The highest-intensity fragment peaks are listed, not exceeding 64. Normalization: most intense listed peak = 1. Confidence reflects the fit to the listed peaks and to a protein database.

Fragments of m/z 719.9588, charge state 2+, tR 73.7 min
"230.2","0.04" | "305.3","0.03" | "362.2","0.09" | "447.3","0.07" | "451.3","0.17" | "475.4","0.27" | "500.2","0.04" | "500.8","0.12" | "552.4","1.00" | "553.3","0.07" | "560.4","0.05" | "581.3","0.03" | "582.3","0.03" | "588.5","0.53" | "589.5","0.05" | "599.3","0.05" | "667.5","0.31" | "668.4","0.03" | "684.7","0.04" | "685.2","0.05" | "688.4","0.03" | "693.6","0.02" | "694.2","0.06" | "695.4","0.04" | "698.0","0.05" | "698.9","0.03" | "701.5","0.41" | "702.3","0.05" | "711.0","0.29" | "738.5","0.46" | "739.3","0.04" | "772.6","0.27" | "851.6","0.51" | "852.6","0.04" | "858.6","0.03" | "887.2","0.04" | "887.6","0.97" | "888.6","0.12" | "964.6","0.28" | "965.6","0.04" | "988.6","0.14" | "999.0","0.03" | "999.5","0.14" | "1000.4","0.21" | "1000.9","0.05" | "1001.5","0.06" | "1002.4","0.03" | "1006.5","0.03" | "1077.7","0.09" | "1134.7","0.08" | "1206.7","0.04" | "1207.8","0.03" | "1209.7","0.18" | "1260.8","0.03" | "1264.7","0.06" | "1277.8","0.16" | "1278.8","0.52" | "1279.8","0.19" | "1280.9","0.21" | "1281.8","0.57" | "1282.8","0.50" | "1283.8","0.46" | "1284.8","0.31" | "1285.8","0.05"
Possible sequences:
* (tmtpro)-GLILADTK(tmtpro): 90%
* (tmtpro)-GIILADTK(tmtpro): 5%
Mods: a TMTpro tag on the N-terminus and a TMTpro tag on K8
Formula: C53[13C]14H117N11[15N]4O18
Calculated mass: 1437.9052 Da
Error: -1.5 ppm
Backbone bonds with an ion: 7 of 7
Observed mass: 1437.903 Da
Peak labels under the best match: 451.3 is y1+, 552.4 is y2+, 667.5 is y3+, 738.5 is y4+, 851.6 is y5+, 964.6 is y6+, 1077.7 is y7+, 362.2 is b1+, 475.4 is b2+, 588.5 is b3+, 701.5 is b4+, 772.6 is b5+, 887.6 is b6+, 988.6 is b7+, 447.3 is a2+, 560.4 is a3+, 711.0 is p-H2O++, 553.3 is y2+ isotope, 589.5 is b3+ isotope, 668.4 is y3+ isotope, 702.3 is b4+ isotope, 739.3 is y4+ isotope, 852.6 is y5+ isotope, 888.6 is b6+ isotope, 965.6 is y6+ isotope

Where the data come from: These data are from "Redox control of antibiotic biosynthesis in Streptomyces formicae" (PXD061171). This one is from Streptomyces formicae. The sample: material: whole-cell biomass; medium: SFM agar; time: 5 days growth. Proteolytic enzyme: trypsin. The mass spectrometer used was Orbitrap Eclipse, with CID as the fragmentation method. Fragment tolerance: 0.5 m/z.